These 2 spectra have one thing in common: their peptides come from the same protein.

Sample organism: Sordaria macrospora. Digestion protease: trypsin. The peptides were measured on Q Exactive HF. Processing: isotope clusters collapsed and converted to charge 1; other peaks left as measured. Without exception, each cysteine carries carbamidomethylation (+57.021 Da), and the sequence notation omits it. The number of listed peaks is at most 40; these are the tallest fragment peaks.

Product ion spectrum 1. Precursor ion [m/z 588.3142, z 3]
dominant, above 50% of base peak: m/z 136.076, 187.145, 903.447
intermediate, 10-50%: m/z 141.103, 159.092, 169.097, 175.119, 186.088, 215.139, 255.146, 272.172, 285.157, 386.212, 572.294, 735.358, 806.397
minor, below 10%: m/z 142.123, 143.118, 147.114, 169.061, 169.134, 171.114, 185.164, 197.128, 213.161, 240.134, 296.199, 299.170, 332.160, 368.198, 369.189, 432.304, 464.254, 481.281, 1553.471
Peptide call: TIGQVLTFPAYWNPR
Confidence in the match: confident
Not ruled out: none
Peak identities: {"175.119": "y1 +R", "272.172": "y2 +P", "386.212": "y3 +N", "572.294": "y4 +W", "735.358": "y5 +Y", "806.397": "y6 +A", "903.447": "y7 +P", "215.139": "b2 +TI", "255.146": "y2-NH3", "369.189": "y3-NH3", "197.128": "b2-H2O", "481.281": "b5-H2O", "187.145": "a2", "141.103": "internal PA-CO", "143.118": "internal IG-CO", "169.097": "internal PA", "171.114": "internal IG", "185.164": "internal VL-CO", "186.088": "internal GQ", "213.161": "internal VL", "285.157": "internal GQV", "299.170": "internal IGQ", "332.160": "internal PAY", "136.076": "imm Y", "159.092": "imm W"}

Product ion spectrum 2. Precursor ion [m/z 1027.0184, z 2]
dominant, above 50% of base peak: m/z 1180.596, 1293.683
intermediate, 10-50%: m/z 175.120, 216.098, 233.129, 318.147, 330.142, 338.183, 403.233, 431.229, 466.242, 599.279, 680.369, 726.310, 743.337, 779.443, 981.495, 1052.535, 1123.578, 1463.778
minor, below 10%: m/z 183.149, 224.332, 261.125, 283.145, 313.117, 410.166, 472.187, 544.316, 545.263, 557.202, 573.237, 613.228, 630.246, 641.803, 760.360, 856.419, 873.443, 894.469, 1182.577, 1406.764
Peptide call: TNNPYGIIGAASDVTLGAYR
Confidence in the match: confident
Not ruled out: none
Peak identities: {"175.120": "y1 +R", "338.183": "y2 +Y", "466.242": "y4 +GA", "680.369": "y6 +TL", "779.443": "y7 +V", "894.469": "y8 +D", "981.495": "y9 +S", "1052.535": "y10 +A", "1123.578": "y11 +A", "1180.596": "y12 +G", "1293.683": "y13 +I", "1406.764": "y14 +I", "1463.778": "y15 +G", "216.098": "b2 +TN", "330.142": "b3 +N", "760.360": "b7", "873.443": "b8 +I", "313.117": "b3-NH3", "410.166": "b4-NH3", "573.237": "b5-NH3", "630.246": "b6-NH3", "743.337": "b7-NH3", "856.419": "b8-NH3", "233.129": "internal PY-CO", "261.125": "internal PY", "318.147": "internal PYG", "431.229": "internal PYGI", "544.316": "internal PYGII"}

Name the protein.
Minor extracellular protease vpr (SMACR_06677, A0A8S8ZWB8).

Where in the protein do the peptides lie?
TNNPYGIIGAASDVTLGAYR (214-233), TIGQVLTFPAYWNPR (797-811).

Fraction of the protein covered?
They account for 35 of the protein's 874 residues (4%).